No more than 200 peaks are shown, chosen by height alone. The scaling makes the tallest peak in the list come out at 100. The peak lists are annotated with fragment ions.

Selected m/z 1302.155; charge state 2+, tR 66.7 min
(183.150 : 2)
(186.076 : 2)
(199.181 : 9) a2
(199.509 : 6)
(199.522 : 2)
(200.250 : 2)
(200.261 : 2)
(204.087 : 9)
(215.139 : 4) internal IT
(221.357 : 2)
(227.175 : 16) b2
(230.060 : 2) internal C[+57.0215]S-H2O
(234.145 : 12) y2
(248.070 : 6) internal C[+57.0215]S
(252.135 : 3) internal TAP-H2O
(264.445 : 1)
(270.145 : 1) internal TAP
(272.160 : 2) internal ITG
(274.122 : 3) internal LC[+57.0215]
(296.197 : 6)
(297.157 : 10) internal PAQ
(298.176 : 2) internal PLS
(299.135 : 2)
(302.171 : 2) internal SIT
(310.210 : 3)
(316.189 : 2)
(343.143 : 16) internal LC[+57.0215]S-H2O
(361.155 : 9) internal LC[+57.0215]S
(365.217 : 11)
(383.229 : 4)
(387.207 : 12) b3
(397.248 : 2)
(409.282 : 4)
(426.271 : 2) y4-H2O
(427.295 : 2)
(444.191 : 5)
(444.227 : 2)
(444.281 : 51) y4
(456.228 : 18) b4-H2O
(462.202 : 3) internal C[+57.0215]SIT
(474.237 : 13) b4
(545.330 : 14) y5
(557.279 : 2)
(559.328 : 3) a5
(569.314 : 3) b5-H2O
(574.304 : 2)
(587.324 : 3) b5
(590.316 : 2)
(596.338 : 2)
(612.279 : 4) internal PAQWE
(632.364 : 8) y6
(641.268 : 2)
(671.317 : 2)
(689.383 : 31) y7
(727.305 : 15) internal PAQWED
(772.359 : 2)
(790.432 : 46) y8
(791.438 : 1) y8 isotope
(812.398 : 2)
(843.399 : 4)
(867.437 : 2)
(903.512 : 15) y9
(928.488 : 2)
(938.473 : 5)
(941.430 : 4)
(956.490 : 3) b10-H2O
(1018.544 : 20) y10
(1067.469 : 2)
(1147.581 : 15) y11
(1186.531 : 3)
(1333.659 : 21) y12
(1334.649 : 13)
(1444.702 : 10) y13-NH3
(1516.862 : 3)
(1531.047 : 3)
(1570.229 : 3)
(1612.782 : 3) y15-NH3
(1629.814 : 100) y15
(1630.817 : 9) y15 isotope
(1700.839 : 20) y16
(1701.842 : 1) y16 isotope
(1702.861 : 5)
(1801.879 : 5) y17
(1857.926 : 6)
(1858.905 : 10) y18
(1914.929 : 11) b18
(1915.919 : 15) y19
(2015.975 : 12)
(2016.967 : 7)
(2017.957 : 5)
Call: LLC[+57.0215]SITGGTAPAQWEDITGSTPLSK, firm
Modified residues: carbamidomethylation on C3; Elemental formula: C113H183N29O39S; Explained intensity: 78%; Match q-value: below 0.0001; Neutral mass: 2602.295 Da; Residues whose order the peaks leave open: P11-Q13, P22-L23, S24-K25

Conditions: The sample under study is from Schistosoma mansoni. Conditions of this sample: material: esophageal fragment; time: adult, 45 days after mouse infection. The digest was prepared with trypsin.